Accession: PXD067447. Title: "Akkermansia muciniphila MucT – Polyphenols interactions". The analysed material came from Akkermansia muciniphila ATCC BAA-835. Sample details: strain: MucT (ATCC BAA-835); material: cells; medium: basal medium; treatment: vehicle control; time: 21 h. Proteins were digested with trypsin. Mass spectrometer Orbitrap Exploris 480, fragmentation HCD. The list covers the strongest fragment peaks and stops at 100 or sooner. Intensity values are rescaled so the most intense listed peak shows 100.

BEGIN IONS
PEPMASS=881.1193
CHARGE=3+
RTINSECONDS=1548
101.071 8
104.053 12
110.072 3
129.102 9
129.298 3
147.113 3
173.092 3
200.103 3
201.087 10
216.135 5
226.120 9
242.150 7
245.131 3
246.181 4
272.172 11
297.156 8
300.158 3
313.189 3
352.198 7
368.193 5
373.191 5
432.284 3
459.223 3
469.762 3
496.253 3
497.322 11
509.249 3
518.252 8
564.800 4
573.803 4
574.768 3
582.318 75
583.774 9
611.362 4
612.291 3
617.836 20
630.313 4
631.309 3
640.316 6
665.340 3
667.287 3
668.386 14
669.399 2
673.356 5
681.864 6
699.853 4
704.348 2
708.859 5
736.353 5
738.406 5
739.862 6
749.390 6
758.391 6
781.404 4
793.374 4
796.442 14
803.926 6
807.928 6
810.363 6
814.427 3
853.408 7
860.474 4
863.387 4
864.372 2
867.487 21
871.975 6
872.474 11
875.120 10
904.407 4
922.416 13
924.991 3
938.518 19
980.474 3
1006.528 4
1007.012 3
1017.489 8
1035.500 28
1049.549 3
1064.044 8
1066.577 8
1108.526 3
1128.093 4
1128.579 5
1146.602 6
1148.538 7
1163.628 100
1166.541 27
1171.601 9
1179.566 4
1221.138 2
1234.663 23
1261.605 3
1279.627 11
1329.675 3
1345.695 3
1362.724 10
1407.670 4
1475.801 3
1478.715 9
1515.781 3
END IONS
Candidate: EAVSKDYEIMLQAPQAAQGNPKPR - 99%
PTMs: none
Molecular formula: C114H185N33O37S
Calculated monoisotopic mass: 2640.3330 Da
Mass error: +1.2 ppm
Explained intensity: 83%
Bond coverage: 20 of 23
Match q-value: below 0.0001
From protein: Beta-hexosaminidase Amuc_2136 (Amuc_2136, B2UPR7)
Protein positions: 89-112
Taxon: Akkermansia muciniphila
Peak annotations: Imm-Q = 101.07, Imm-M = 104.05, a2 = 173.09, internal QA = 200.10, b2 = 201.09, internal SK = 216.14, internal PQ = 226.12, internal LQ = 242.15, internal IM = 245.13, y2 = 272.17, internal QAP = 297.16, b3 = 300.16, internal LQA = 313.19, internal APQA = 368.19, internal MLQ = 373.19, y9++ = 469.76, internal PQAAQ = 496.25, y4 = 497.32, b9-H2O++ = 509.25, b9++ = 518.25, y11-NH3++ = 573.80, b10-H2O++ = 574.77, y11++ = 582.32, b10++ = 583.77, y5 = 611.36, b6-H2O = 612.29, y12++ = 617.84, b6 = 630.31, b11-H2O++ = 631.31, b11++ = 640.32, y6 = 668.39, y13-NH3++ = 673.36, y13++ = 681.86, b12++ = 704.35, y14++ = 738.41, b13++ = 739.86, y21+++ = 781.40, b7 = 793.37, y7 = 796.44, y15++ = 803.93, y22+++ = 814.43, y16++ = 860.47, y8 = 867.49, p-H2O+++ = 875.12, b8-H2O = 904.41, b8 = 922.42, y17++ = 924.99, y9 = 938.52, y18++ = 1006.53, b9-H2O = 1017.49, b9 = 1035.50, y10-NH3 = 1049.55, y19++ = 1064.04, y10 = 1066.58, y20++ = 1128.09, y11-NH3 = 1146.60, b10-H2O = 1148.54, y11 = 1163.63, b10 = 1166.54, y21++ = 1171.60, y22++ = 1221.14, y12 = 1234.66, b11-H2O = 1261.61, b11 = 1279.63, y13-NH3 = 1345.70, y13 = 1362.72, b12 = 1407.67, y14 = 1475.80, b13 = 1478.72